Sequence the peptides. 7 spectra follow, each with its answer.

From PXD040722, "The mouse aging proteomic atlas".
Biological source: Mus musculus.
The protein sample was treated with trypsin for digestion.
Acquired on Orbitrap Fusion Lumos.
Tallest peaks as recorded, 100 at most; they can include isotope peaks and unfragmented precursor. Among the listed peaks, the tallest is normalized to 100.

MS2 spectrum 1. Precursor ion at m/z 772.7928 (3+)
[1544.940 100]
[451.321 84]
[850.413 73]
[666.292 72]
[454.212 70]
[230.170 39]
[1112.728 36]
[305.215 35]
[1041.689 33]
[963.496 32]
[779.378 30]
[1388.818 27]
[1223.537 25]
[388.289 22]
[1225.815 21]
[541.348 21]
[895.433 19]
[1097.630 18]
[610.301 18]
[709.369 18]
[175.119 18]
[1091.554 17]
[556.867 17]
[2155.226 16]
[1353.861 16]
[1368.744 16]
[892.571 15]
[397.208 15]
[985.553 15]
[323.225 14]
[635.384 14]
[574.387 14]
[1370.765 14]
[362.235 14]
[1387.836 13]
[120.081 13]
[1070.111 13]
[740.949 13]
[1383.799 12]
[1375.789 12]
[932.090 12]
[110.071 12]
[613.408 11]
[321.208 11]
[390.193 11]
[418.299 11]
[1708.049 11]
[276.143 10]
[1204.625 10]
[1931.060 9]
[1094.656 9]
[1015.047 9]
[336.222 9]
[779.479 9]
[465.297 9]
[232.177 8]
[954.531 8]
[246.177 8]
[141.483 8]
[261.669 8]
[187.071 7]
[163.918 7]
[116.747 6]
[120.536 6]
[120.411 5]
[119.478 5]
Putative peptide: [+304.2071]-C[+45.9877]PDIAIQLAGTK[+304.2071]K[+304.2071]
Posterior probability: 90%
Explained peaks:
m/z 305.215: tag ion
m/z 397.208: PDIA internal
m/z 451.321: y1
m/z 454.212: b1
m/z 556.867: y5++
m/z 613.408: y6++
m/z 666.292: b3
m/z 779.378: b4
m/z 850.413: b5
m/z 932.090: y12++
m/z 963.496: b6
m/z 1041.689: y4
m/z 1091.554: b7
m/z 1112.728: y5
m/z 1204.625: b8
m/z 1225.815: y6
m/z 1353.861: y7

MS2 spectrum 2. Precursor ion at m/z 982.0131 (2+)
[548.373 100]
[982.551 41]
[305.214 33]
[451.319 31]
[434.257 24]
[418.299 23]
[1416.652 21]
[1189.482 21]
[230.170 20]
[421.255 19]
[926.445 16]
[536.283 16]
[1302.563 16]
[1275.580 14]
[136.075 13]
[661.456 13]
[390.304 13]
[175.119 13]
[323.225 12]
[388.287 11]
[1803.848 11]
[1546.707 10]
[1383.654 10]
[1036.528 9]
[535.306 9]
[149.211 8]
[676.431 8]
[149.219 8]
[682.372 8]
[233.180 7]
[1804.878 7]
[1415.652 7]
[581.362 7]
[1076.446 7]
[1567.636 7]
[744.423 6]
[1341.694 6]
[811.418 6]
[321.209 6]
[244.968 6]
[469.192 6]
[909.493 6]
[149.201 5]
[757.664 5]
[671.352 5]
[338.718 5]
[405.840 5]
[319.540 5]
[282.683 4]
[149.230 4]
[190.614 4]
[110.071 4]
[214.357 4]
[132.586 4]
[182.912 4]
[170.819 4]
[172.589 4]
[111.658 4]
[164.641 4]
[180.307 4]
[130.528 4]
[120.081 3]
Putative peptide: [+304.2071]-ETFEDC[+45.9877]NLLPK[+304.2071]
Posterior probability: 90%
Protein match: Asparagine synthetase [glutamine-hydrolyzing] (Asns, Q61024)
Explained peaks:
m/z 120.081: immonium F
m/z 305.214: tag ion
m/z 434.257: b1
m/z 451.319: y1
m/z 535.306: b2
m/z 548.373: y2
m/z 661.456: y3
m/z 682.372: b3
m/z 811.418: b4
m/z 926.445: b5
m/z 1189.482: b7
m/z 1302.563: b8
m/z 1415.652: b9

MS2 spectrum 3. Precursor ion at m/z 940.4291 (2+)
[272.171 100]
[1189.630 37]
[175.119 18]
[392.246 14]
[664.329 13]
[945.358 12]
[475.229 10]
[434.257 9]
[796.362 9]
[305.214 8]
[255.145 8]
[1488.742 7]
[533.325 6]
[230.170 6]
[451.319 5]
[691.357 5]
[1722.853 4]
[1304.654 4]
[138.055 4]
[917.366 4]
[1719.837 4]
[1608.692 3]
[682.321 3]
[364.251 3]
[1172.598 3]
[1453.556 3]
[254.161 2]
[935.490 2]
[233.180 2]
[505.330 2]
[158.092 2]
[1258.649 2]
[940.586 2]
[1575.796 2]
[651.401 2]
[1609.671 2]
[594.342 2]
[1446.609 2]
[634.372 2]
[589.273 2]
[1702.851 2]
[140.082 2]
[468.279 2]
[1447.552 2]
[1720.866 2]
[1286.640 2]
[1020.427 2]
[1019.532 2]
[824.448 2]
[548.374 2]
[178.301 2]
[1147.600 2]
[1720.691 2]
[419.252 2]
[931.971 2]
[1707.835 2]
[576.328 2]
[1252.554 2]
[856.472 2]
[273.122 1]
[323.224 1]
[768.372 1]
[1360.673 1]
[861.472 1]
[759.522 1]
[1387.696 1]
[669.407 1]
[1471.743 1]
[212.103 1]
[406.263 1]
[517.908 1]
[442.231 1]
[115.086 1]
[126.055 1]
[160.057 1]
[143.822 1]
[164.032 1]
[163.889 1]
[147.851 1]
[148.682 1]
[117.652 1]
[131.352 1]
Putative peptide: [+304.2071]-EVC[+45.9877]NC[+45.9877]PPLSGPDPR
Posterior probability: 90%
Protein match: Metalloendopeptidase OMA1, mitochondrial (Oma1, Q9D8H7)
Explained peaks:
m/z 158.092: y1-NH3
m/z 175.119: y1
m/z 254.161: y2-H2O
m/z 255.145: y2-NH3
m/z 272.171: y2
m/z 305.214: tag ion
m/z 406.263: a1
m/z 434.257: b1
m/z 505.330: a2
m/z 533.325: b2
m/z 682.321: b3
m/z 768.372: a4
m/z 796.362: b4
m/z 917.366: a5
m/z 935.490: y9
m/z 945.358: b5
m/z 1252.554: b8
m/z 1446.609: y13
m/z 1608.692: b12

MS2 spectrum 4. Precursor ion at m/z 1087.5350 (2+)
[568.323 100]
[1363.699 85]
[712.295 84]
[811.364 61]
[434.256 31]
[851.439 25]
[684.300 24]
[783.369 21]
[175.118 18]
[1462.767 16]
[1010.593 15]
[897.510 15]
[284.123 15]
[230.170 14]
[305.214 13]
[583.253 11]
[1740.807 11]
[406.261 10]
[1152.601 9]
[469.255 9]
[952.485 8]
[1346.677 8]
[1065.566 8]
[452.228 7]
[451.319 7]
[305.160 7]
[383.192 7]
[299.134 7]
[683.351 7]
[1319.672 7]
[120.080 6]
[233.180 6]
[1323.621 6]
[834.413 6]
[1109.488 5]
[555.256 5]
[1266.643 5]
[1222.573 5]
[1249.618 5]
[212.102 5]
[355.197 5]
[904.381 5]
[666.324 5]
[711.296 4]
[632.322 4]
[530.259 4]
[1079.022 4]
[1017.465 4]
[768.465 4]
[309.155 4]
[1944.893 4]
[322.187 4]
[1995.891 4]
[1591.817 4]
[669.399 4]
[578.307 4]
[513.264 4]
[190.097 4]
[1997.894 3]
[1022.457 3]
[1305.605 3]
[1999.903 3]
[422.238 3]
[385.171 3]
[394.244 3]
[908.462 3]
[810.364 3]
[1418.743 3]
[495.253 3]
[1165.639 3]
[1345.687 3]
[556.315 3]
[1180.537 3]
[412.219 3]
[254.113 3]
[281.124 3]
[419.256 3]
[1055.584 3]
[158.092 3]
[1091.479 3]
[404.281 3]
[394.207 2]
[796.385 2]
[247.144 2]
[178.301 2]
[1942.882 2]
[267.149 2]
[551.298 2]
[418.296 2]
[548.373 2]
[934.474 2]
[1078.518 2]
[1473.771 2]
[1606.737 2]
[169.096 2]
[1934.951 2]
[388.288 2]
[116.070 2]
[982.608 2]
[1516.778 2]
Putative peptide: [+304.2071]-EC[+45.9877]EVPNSLTPADVFFR
Posterior probability: 90%
Protein match: Nuclear pore complex protein Nup133 (Nup133, Q8R0G9)
Explained peaks:
m/z 120.080: immonium F
m/z 158.092: y1-NH3
m/z 169.096: PA internal
m/z 175.118: y1
m/z 212.102: PN internal
m/z 247.144: VF internal
m/z 281.124: PNS-H2O internal
m/z 284.123: PAD internal
m/z 299.134: PNS internal
m/z 305.160: y2-NH3
m/z 305.214: tag ion
m/z 322.187: y2
m/z 383.192: PADV internal
m/z 385.171: TPAD internal
m/z 406.261: a1
m/z 412.219: PNSL internal
m/z 434.256: b1
m/z 452.228: y3-NH3
m/z 469.255: y3
m/z 513.264: PNSLT internal
m/z 530.259: PADVF internal
m/z 551.298: y4-NH3
m/z 555.256: a2
m/z 568.323: y4
m/z 583.253: b2
m/z 666.324: y5-NH3
m/z 683.351: y5
m/z 684.300: a3
m/z 712.295: b3
m/z 783.369: a4
m/z 811.364: b4
m/z 834.413: y7-NH3
m/z 851.439: y7
m/z 934.474: y8-H2O
m/z 952.485: y8
m/z 1022.457: b6
m/z 1065.566: y9
m/z 1078.518: p-H2O++
m/z 1079.022: p-NH3++
m/z 1091.479: b7-H2O
m/z 1109.488: b7
m/z 1152.601: y10
m/z 1222.573: b8
m/z 1249.618: y11-NH3
m/z 1266.643: y11
m/z 1305.605: b9-H2O
m/z 1323.621: b9
m/z 1345.687: y12-H2O
m/z 1346.677: y12-NH3
m/z 1363.699: y12
m/z 1462.767: y13
m/z 1591.817: y14
m/z 1606.737: b12
m/z 1740.807: y15

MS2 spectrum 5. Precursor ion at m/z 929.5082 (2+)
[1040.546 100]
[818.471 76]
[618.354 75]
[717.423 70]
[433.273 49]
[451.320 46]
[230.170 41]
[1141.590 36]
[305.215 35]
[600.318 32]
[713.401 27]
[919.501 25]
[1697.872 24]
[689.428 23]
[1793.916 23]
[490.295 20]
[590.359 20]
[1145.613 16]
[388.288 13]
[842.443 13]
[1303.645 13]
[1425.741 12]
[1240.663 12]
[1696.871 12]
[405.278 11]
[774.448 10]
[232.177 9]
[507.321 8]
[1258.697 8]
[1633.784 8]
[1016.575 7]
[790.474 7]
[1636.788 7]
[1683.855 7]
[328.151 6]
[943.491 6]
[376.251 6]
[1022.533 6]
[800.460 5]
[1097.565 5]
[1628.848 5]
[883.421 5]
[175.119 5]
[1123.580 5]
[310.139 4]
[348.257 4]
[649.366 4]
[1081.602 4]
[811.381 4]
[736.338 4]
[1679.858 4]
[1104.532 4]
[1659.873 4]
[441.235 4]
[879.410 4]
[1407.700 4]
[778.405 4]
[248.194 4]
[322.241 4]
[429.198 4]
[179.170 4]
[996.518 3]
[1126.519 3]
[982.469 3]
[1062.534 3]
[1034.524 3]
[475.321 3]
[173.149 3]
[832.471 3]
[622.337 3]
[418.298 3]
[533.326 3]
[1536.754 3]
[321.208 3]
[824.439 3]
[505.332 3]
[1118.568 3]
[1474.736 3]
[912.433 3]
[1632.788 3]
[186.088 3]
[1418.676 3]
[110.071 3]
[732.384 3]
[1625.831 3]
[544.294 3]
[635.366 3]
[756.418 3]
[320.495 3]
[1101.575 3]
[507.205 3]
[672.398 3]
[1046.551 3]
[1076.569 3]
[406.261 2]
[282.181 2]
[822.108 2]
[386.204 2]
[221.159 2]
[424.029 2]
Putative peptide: [+304.2071]-QGQVTPTELC[+45.9877]K[+304.2071]
Posterior probability: 90%
Protein match: Glutamyl-tRNA(Gln) amidotransferase subunit A, mitochondrial (Qrsl1, Q9CZN8)
Explained peaks:
m/z 186.088: GQ internal
m/z 305.215: tag ion
m/z 310.139: PTE-H2O internal
m/z 328.151: PTE internal
m/z 386.204: GQVT internal
m/z 405.278: a1
m/z 429.198: TPTE internal
m/z 433.273: b1
m/z 441.235: PTEL internal
m/z 451.320: y1
m/z 490.295: b2
m/z 590.359: a3
m/z 600.318: y2
m/z 618.354: b3
m/z 689.428: a4
m/z 713.401: y3
m/z 717.423: b4
m/z 790.474: a5
m/z 800.460: b5-H2O
m/z 818.471: b5
m/z 824.439: y4-H2O
m/z 842.443: y4
m/z 943.491: y5
m/z 1016.575: b7
m/z 1022.533: y6-H2O
m/z 1040.546: y6
m/z 1123.580: y7-H2O
m/z 1141.590: y7
m/z 1145.613: b8
m/z 1240.663: y8
m/z 1258.697: b9
m/z 1407.700: b10
m/z 1425.741: y10

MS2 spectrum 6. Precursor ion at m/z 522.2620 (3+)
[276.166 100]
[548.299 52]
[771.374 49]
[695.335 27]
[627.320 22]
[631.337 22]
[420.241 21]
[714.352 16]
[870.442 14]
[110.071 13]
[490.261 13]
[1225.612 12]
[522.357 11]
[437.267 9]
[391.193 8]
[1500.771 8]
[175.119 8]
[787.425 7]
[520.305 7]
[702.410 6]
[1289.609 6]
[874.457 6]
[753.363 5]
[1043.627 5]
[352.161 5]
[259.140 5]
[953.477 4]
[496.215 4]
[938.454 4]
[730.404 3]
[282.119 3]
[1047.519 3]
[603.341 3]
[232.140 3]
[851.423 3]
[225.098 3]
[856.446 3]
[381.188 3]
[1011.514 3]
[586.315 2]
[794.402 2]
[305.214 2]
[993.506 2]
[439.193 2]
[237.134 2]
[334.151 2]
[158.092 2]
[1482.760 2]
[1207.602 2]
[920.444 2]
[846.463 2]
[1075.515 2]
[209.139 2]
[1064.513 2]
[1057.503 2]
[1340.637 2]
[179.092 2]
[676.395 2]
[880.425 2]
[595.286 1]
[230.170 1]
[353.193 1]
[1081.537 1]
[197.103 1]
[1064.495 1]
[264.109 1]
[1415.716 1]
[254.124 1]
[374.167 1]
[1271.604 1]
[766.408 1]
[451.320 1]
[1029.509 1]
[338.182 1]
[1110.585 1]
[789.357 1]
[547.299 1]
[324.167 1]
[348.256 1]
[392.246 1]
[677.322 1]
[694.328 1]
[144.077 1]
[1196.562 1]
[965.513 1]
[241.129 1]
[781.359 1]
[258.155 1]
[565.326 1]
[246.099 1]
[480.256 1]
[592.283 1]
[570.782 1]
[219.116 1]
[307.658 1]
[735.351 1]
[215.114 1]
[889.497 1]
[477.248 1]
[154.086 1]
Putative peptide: [+304.2071]-DQM[+15.9949]VGSHVDTR
Posterior probability: 99%
Elemental formula: C57[13C]7H106N18[15N]2O23S | Error: +0.4 ppm | Bond coverage: 10 of 10
Explained peaks:
m/z 110.071: immonium H
m/z 158.092: y1-NH3
m/z 175.119: y1
m/z 197.103: SH-CO internal
m/z 209.139: HV-CO internal
m/z 225.098: SH internal
m/z 237.134: HV internal
m/z 258.155: y2-H2O
m/z 259.140: y2-NH3
m/z 264.109: GSH-H2O internal
m/z 276.166: y2
m/z 282.119: GSH internal
m/z 305.214: tag ion
m/z 324.167: SHV internal
m/z 352.161: HVD internal
m/z 374.167: y3-NH3
m/z 381.188: VGSH internal
m/z 391.193: y3
m/z 392.246: a1
m/z 420.241: b1
m/z 439.193: SHVD internal
m/z 490.261: y4
m/z 520.305: a2
m/z 548.299: b2
m/z 627.320: y5
m/z 631.337: b3-CH4SO
m/z 677.322: b3-H2O
m/z 695.335: b3
m/z 714.352: y6
m/z 730.404: b4-CH4SO
m/z 753.363: y7-H2O
m/z 766.408: a4
m/z 771.374: y7
m/z 787.425: b5-CH4SO
m/z 794.402: b4
m/z 851.423: b5
m/z 870.442: y8
m/z 874.457: b6-CH4SO
m/z 920.444: b6-H2O
m/z 938.454: b6
m/z 953.477: y9-CH4SO
m/z 1011.514: b7-CH4SO
m/z 1047.519: a7
m/z 1057.503: b7-H2O
m/z 1075.515: b7
m/z 1081.537: y10-CH4SO
m/z 1110.585: b8-CH4SO
m/z 1225.612: b9-CH4SO
m/z 1271.604: b9-H2O
m/z 1289.609: b9

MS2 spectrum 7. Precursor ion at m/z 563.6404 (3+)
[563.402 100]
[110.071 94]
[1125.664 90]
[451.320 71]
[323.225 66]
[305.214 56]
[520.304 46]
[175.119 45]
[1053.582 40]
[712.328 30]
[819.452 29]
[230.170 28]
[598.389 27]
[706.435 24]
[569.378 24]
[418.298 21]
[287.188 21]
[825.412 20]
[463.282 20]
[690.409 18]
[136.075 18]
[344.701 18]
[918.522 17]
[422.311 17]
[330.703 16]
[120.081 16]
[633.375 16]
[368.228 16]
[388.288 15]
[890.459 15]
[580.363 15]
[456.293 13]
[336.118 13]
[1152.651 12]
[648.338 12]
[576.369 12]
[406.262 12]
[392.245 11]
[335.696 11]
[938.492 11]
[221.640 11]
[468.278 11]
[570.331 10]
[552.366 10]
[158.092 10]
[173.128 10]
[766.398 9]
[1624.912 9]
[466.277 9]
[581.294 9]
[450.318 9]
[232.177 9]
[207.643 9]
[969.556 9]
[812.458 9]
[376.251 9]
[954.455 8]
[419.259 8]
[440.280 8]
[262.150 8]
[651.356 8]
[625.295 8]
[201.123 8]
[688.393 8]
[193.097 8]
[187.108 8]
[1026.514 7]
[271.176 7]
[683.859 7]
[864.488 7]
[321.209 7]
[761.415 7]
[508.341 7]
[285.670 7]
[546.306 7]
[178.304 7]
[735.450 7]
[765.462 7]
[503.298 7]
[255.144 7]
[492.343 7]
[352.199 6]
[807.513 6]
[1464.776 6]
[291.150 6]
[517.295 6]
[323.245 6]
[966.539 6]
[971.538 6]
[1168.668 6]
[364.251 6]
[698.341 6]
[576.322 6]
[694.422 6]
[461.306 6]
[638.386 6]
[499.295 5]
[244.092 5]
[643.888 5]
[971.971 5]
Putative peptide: [+304.2071]-EM[+15.9949]MLEHFK[+304.2071]
Posterior probability: 95%
Elemental formula: C63[13C]14H123N13[15N]4O20S2 | Error: +4.2 ppm | Bond coverage: 6 of 7 | Protein match: DnaJ heat shock protein family (Hsp40) member C13 (Dnajc13, D4AFX7)
Explained peaks:
m/z 110.071: immonium H
m/z 120.081: immonium F
m/z 305.214: tag ion
m/z 368.228: y3++
m/z 406.262: a1
m/z 451.320: y1
m/z 517.295: b2-CH4SO
m/z 546.306: y6-NH3++
m/z 581.294: b2
m/z 598.389: y2
m/z 648.338: b3-CH4SO
m/z 712.328: b3
m/z 735.450: y3
m/z 761.415: b4-CH4SO
m/z 825.412: b4
m/z 864.488: y4
m/z 890.459: b5-CH4SO
m/z 954.455: b5